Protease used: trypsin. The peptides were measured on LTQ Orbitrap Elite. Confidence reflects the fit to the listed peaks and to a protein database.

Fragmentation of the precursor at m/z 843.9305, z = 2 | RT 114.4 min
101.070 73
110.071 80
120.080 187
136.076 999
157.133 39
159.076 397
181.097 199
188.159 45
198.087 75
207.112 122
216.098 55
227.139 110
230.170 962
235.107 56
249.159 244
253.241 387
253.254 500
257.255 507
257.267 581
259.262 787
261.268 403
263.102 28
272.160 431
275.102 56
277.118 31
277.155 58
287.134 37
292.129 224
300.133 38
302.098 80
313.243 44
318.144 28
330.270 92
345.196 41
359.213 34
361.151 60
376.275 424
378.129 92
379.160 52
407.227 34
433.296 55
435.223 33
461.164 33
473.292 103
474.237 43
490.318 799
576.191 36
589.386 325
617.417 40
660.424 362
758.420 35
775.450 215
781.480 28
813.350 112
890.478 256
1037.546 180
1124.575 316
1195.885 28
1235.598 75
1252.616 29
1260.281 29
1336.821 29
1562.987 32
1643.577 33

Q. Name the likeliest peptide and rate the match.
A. SALYQSFDDAVNK[+229.1629]
Certainty: near certain

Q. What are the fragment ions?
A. 376.275 (y(1)); 490.318 (y(2)); 589.386 (y(3)); 660.424 (y(4)); 775.450 (y(5)); 890.478 (y(6)); 1037.546 (y(7)); 1124.575 (y(8)); 159.076 (b(2)); 272.160 (b(3)); 435.223 (b(4)); 473.292 (y(2)-NH3); 758.420 (y(5)-NH3); 1235.598 (y(9)-NH3); 407.227 (a(4)); 198.087 (int(QS-H2O)); 207.112 (int(SF-CO)); 216.098 (int(QS)); 235.107 (int(SF)); 249.159 (int(LY-CO)); 263.102 (int(FD)); 277.155 (int(LY)); 292.129 (int(YQ)); 302.098 (int(DDA)); 361.151 (int(YQS-H2O)); 378.129 (int(FDD)); 379.160 (int(YQS)); 101.070 (Q immonium); 120.080 (F immonium); 136.076 (Y immonium); 230.170 (intact tag)

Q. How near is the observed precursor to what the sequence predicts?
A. Theoretical m/z = 843.9305, thus error = +0.1 ppm.

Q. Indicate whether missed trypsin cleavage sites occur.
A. It has none.